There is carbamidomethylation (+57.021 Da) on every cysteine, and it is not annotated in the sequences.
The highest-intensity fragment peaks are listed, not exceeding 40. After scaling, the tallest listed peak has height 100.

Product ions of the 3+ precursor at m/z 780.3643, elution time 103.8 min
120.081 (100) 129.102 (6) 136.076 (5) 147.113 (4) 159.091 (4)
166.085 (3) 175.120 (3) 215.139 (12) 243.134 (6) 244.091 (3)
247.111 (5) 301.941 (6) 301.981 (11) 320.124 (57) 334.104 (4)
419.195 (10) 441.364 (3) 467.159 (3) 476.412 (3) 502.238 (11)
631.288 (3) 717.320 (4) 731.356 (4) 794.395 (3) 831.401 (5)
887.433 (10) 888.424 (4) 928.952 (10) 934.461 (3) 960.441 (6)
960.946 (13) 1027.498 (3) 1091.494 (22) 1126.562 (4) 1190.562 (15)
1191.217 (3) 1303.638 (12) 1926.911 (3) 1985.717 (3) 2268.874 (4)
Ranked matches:
#1 DGFVM[Oxidation]GEGAGVLVMESLEHAM[Oxidation]K (secure)
Chemical formula: C99H159N25O34S3
Theoretical neutral mass: 2338.0643 Da
Matched intensity: 81%
Bond coverage: 12 of 21
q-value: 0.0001
Annotated peaks:
120.081,immonium F
129.102,y1-H2O
147.113,y1
215.139,internal LE-CO
243.134,internal LE
244.091,internal GEG
247.111,internal VM[Oxidation]
320.124,b3
419.195,b4
502.238,y4
631.288,y5
794.395,y15^2
831.401,y7
887.433,y17^2
928.952,y18-CH4SO^2
960.441,y8
960.946,y18^2
1091.494,y9
1126.562,y10-CH4SO
1190.562,y10
1303.638,y11

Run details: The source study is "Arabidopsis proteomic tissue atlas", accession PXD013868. Species: Arabidopsis thaliana. Sample conditions: strain: Columbia-0; genotype: wild type. The sample was digested using trypsin. Note that the data were acquired on Q Exactive HF with HCD fragmentation.